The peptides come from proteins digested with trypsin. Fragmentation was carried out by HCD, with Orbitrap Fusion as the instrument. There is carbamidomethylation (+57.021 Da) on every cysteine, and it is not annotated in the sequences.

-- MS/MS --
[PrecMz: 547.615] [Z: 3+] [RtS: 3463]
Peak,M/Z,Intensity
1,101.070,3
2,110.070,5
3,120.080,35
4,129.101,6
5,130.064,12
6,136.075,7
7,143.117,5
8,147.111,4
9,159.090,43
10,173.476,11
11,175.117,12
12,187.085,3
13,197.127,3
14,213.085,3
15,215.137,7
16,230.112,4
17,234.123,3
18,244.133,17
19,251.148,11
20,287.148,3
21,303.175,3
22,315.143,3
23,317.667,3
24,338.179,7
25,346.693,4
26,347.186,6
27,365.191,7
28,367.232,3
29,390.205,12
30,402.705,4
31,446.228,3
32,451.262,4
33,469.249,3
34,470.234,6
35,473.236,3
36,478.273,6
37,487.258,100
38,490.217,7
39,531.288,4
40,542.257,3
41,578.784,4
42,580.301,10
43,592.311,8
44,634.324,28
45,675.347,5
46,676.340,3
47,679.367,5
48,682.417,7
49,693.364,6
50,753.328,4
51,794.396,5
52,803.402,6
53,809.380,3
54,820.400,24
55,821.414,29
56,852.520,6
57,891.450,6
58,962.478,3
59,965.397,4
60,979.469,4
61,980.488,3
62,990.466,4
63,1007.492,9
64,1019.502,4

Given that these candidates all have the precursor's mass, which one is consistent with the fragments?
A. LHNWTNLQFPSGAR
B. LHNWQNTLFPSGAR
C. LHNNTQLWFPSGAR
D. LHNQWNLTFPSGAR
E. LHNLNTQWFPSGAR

E, which is LHNLNTQWFPSGAR. Count the b and y ions that match: 10 for A, 10 for B, 13 for C, 10 for D and 16 for E.

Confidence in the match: confident, 99%
Marked peaks:
101.070	immonium Q
110.070	immonium H
120.080	immonium F
159.090	immonium W
175.117	y1
230.112	internal TQ
244.133	y5++
251.148	b2
287.148	internal QW-CO
303.175	y3
315.143	internal QW
317.667	y6++
338.179	b6-H2O++
347.186	b6++
365.191	b3
390.205	y4
402.705	b7-NH3++
469.249	y5-H2O
470.234	y5-NH3
478.273	b4
487.258	y5
592.311	b5
634.324	y6
675.347	b6-H2O
676.340	b6-NH3
693.364	b6
803.402	b7-H2O
820.400	y7
821.414	b7
990.466	b8-NH3
1007.492	b8